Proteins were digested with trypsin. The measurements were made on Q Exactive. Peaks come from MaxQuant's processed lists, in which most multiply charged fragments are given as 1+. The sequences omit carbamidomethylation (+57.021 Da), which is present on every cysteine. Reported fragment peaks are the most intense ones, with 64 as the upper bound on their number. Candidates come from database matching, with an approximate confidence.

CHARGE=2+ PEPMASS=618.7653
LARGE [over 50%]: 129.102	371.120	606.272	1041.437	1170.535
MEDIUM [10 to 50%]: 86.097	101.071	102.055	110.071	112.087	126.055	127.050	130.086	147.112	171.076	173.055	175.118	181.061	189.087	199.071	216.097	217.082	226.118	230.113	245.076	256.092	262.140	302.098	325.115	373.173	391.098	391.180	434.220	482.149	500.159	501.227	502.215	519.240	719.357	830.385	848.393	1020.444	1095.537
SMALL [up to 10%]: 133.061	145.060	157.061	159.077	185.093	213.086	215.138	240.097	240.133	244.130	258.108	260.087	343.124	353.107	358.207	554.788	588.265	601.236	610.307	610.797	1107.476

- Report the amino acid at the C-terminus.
  Lysine [K].

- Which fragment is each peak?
  m/z 147.112: y1 +K
m/z 262.140: y2 +D
m/z 391.180: y3 +E
m/z 519.240: y4 +Q
m/z 606.272: y5 +S
m/z 719.357: y6 +L
m/z 848.393: y7 +E
m/z 1020.444: y9 +GD
m/z 1107.476: y10 +S
m/z 217.082: b2 +ES
m/z 129.102: y1-H2O
m/z 130.086: y1-NH3
m/z 244.130: y2-H2O
m/z 373.173: y3-H2O
m/z 501.227: y4-H2O
m/z 502.215: y4-NH3
m/z 588.265: y5-H2O
m/z 830.385: y7-H2O
m/z 199.071: b2-H2O
m/z 256.092: b3-H2O
m/z 371.120: b4-H2O
m/z 500.159: b5-H2O
m/z 102.055: a1
m/z 189.087: a2
m/z 127.050: internal-SG-H2O
m/z 145.060: internal-SG
m/z 173.055: internal-GD
m/z 216.097: internal-SQ
m/z 230.113: internal-QE-CO
m/z 240.097: internal-QE-H2O
m/z 245.076: internal-DE
m/z 258.108: internal-QE
m/z 260.087: internal-SGD
m/z 302.098: internal-GDE
m/z 86.097: imm(L/I)
m/z 101.071: imm(Q)

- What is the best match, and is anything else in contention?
  ESGDELSQEDK
Reliability: high, 99%

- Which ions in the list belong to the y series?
  y1, y2, y3, y4, y5, y6, y7, y9 and y10.

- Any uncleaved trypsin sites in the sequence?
  None were missed.

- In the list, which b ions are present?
  b2.

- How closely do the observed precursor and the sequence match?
  Taking 618.7650 as the calculated m/z, the error equals +0.6 ppm.